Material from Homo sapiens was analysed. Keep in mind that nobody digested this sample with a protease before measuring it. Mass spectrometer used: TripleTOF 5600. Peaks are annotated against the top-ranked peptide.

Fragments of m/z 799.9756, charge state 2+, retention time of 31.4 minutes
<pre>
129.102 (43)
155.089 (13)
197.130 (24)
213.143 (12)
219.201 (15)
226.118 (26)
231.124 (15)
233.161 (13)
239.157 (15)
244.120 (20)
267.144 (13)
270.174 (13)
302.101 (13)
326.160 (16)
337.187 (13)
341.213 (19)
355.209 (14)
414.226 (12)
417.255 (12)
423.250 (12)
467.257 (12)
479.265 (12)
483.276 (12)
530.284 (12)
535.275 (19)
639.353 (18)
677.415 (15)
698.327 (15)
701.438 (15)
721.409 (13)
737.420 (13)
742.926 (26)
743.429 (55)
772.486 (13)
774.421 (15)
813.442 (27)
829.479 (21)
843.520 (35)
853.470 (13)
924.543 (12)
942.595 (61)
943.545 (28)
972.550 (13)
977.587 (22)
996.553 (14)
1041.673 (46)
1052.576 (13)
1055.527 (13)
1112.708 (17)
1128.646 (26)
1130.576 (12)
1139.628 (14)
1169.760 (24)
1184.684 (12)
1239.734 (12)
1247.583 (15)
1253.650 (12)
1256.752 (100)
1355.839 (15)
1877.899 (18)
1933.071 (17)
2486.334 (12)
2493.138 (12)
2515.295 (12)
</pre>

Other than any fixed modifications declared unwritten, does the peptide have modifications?
No reportable modification.

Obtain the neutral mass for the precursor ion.
Using (m/z − 1.00728) × 2, the mass is 1597.937 Da.

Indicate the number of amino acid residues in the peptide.
A total of 16 residues.

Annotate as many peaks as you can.
701.44 [y5], 772.49 [y6 +A], 843.52 [y7 +A], 942.60 [y8 +V], 1041.67 [y9 +V], 1112.71 [y10 +A], 1169.76 [y11 +G], 1256.75 [y12 +S], 1355.84 [y13 +V], 244.12 [b3 +GSV], 129.10 [y1-H2O], 1239.73 [y12-NH3], 226.12 [b3-H2O], 639.35 [b8-H2O]

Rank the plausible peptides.
GSVVSGAVVAAVIWRK
Conf.: near certain

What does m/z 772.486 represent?
You are looking at y6 at m/z 772.486, which corresponds to the last 6 residues (AVIWRK), charge 1+.

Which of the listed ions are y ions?
y5, y6, y7, y8, y9, y10, y11, y12 and y13.

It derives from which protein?
HLA class I histocompatibility antigen, alpha chain E (HLA-E, P13747), residues 316 to 331.